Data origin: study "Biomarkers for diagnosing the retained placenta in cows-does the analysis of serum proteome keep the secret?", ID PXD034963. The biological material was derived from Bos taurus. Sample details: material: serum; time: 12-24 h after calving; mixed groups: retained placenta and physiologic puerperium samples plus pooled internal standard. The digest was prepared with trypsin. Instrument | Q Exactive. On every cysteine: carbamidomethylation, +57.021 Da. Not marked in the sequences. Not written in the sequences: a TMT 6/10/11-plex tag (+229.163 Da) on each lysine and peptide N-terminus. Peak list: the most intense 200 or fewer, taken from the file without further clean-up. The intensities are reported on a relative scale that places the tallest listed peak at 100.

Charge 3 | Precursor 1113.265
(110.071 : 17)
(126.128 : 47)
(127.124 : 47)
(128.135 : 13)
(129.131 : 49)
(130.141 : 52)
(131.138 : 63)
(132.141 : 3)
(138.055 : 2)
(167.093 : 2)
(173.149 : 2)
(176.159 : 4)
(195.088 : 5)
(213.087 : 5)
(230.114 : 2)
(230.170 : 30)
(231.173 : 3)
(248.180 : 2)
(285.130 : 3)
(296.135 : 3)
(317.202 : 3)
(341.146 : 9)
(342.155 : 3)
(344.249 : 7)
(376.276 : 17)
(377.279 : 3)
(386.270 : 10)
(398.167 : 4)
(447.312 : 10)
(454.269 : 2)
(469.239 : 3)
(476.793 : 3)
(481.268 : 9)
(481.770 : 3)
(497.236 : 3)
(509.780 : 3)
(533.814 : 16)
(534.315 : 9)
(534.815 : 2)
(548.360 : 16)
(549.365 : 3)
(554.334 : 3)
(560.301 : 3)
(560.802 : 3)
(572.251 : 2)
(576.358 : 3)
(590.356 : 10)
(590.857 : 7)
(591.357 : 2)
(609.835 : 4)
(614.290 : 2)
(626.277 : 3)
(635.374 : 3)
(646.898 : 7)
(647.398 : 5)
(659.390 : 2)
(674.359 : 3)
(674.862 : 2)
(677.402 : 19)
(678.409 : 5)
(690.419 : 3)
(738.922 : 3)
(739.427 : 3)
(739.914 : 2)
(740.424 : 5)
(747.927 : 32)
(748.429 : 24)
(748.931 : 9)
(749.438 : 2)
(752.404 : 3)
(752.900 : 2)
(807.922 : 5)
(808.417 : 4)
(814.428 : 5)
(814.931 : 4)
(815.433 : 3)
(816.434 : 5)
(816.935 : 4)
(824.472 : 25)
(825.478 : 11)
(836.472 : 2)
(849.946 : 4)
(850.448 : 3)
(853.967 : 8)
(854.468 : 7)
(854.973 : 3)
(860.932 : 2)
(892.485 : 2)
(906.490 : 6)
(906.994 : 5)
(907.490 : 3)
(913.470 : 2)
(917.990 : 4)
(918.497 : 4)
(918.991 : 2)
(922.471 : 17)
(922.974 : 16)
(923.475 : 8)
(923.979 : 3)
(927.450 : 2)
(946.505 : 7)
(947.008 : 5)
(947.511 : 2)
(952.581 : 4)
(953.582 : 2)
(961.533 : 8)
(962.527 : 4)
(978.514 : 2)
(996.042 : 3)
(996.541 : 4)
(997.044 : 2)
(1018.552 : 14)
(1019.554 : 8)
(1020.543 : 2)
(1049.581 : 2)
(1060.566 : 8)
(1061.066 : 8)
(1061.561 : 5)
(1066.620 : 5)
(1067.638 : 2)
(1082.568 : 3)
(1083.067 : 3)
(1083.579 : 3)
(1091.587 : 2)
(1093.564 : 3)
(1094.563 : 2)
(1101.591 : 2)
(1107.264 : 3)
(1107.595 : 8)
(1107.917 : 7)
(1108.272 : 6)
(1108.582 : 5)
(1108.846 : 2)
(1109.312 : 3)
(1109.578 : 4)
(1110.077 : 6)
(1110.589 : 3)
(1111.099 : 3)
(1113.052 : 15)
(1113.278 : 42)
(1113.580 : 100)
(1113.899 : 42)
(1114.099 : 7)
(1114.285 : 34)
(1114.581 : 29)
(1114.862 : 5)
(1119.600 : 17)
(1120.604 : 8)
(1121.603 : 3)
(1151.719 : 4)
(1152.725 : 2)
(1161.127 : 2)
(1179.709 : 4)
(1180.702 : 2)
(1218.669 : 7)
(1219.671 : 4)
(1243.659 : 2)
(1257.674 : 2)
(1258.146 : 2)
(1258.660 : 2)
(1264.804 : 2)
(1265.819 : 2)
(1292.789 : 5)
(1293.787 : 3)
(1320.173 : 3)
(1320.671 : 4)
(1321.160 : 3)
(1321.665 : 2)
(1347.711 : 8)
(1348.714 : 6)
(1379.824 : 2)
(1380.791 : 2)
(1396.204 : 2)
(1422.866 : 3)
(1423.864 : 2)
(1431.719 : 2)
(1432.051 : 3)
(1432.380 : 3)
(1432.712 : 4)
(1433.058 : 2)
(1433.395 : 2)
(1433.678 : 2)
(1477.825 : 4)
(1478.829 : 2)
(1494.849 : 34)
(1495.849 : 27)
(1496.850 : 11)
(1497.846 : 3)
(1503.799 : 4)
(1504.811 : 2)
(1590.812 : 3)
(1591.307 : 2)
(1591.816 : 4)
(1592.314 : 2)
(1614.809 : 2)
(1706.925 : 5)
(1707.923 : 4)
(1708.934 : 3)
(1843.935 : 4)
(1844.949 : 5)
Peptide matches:
* RPQELVNLLSDPDQGVEVTGHFETAK	firm
Molecular formula: C141[13C]8H239N37[15N]2O47; Calculated monoisotopic mass: 3336.7720 Da; Cleavages seen: 21 of 25; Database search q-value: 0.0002; Source protein: Inter-alpha-trypsin inhibitor heavy chain H4 (ITIH4, Q3T052); Taxon: Bos taurus; Measured neutral mass: 3336.773 Da; Order not fixed by the main ion series: P2-E4, L5-V6, P12-D13
Assignments:
110.07,Imm-H
126.13,reporter ion
127.12,reporter ion
128.14,reporter ion
129.13,reporter ion
130.14,reporter ion
131.14,reporter ion
132.14,reporter ion iso1
167.09,int GH-CO
195.09,int GH
213.09,int DP
230.17,tag ion
231.17,tag ion iso1
296.14,int TGH
341.15,int PDQ
342.16,int GHF
376.28,y1
377.28,y1 iso1
386.27,b1
398.17,int PDQG
447.31,y2
476.79,b6(2+)
481.27,y6(2+)
481.77,y6(2+) iso1
497.24,int PDQGV
509.78,y7(2+)
533.81,b7(2+)
534.32,b7(2+) iso1
534.82,b7(2+) iso2
548.36,y3
549.37,y3 iso1
560.30,y8(2+)
560.80,y8(2+) iso1
590.36,b8(2+)
590.86,b8(2+) iso1
591.36,b8(2+) iso2
609.84,y9(2+)
626.28,int PDQGVE
646.90,b9(2+)
647.40,b9(2+) iso1
659.39,y4-H2O
674.36,y10(2+)
674.86,y10(2+) iso1
677.40,y4
678.41,y4 iso1
690.42,b10(2+)
738.92,b11-H2O(2+)
739.43,b11-H2O(2+) iso1
740.42,b4
747.93,b11(2+)
748.43,b11(2+) iso1
748.93,b11(2+) iso2
749.44,b11(2+) iso3
752.40,y12(2+)
752.90,y12(2+) iso1
807.92,y13-NH3(2+)
808.42,y13-NH3(2+) iso1
816.43,y13(2+)
816.94,y13(2+) iso1
824.47,y5
825.48,y5 iso1
853.97,b13(2+)
854.47,b13(2+) iso1
854.97,b13(2+) iso2
913.47,y15-H2O(2+)
917.99,b14(2+)
918.50,b14(2+) iso1
918.99,b14(2+) iso2
922.47,y15(2+)
922.97,y15(2+) iso1
923.48,y15(2+) iso2
923.98,y15(2+) iso3
946.51,b15(2+)
947.01,b15(2+) iso1
947.51,b15(2+) iso2
952.58,b6
953.58,b6 iso1
961.53,y6
962.53,y6 iso1
996.04,b16(2+)
996.54,b16(2+) iso1
997.04,b16(2+) iso2
1018.55,y7
1019.55,y7 iso1
1060.57,b17(2+)
1061.07,b17(2+) iso1
1061.56,b17(2+) iso2
1066.62,b7
1101.59,y8-H2O
1107.26,p-H2O(3+)
1107.60,p-NH3(3+)
1119.60,y8
1120.60,y8 iso1
1121.60,y8 iso2
1179.71,b8
1180.70,b8 iso1
1218.67,y9
1219.67,y9 iso1
1292.79,b9
1293.79,b9 iso1
1347.71,y10
1348.71,y10 iso1
1379.82,b10
1477.83,b11-NH3
1478.83,b11-NH3 iso1
1494.85,b11
1495.85,b11 iso1
1496.85,b11 iso2
1497.85,b11 iso3
1503.80,y12
1504.81,y12 iso1
1706.93,b13
1707.92,b13 iso1
1708.93,b13 iso2
1843.94,y15
1844.95,y15 iso1